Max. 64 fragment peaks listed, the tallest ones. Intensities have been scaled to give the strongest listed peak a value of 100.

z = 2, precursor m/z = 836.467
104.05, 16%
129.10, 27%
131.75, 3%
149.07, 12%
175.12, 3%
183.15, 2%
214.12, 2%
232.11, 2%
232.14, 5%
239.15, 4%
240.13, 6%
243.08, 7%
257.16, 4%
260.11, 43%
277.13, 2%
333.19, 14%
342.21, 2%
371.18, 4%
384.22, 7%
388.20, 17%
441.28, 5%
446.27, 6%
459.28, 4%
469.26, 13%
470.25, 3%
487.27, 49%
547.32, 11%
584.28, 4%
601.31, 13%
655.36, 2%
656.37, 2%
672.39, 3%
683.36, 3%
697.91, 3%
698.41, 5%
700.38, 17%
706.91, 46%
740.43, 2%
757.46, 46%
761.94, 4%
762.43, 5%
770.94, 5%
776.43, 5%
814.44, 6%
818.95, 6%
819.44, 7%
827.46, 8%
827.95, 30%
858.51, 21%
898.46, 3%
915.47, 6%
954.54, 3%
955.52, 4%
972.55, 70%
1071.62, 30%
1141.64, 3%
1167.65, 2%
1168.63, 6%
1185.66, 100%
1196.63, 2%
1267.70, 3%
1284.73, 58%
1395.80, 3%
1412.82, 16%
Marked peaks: 175.12 = y1, 232.14 = y2, 333.19 = y3, 446.27 = y4, 547.32 = y5, 757.46 = y7, 858.51 = y8, 972.55 = y9, 1071.62 = y10, 1185.66 = y11, 1284.73 = y12, 1412.82 = y13, 706.91 = y13²⁺, 770.94 = y14²⁺, 260.11 = b2, 388.20 = b3, 487.27 = b4, 601.31 = b5, 700.38 = b6, 915.47 = b8, 740.43 = y7-NH3, 954.54 = y9-H2O, 955.52 = y9-NH3, 1167.65 = y11-H2O, 1168.63 = y11-NH3, 1267.70 = y12-NH3, 1395.80 = y13-NH3, 697.91 = y13-H2O²⁺, 761.94 = y14-H2O²⁺, 762.43 = y14-NH3²⁺, 243.08 = b2-NH3, 371.18 = b3-NH3, 469.26 = b4-H2O, 584.28 = b5-NH3, 683.36 = b6-NH3, 232.11 = a2, 459.28 = a4, 672.39 = a6, 827.46 = prec-H2O²⁺, 827.95 = prec-NH3²⁺, 214.12 = int(VN), 257.16 = int(QK), 342.21 = int(KVN), 441.28 = int(KVNV), 104.05 = immonium M, 698.41 = y13-H2O²⁺ 13C
Peptide candidates: {"MQKVNVNTPITITGR": "very high, 99%"}
Modified residues: none | Calculated mass: 1670.9138 Da | Share of listed intensity explained: 88% | Cleavages seen: 13 of 14 | Neutral mass: 1670.919 Da | Order not shown by the fragments: P9-I10

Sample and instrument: The specimen is from Akkermansia muciniphila ATCC BAA-835. Sample details: strain: MucT (ATCC BAA-835); material: cells; medium: basal medium; treatment: vehicle control; time: 12 h. Proteolysis: trypsin. Spectra were acquired by HCD fragmentation; the instrument was Orbitrap Exploris 480.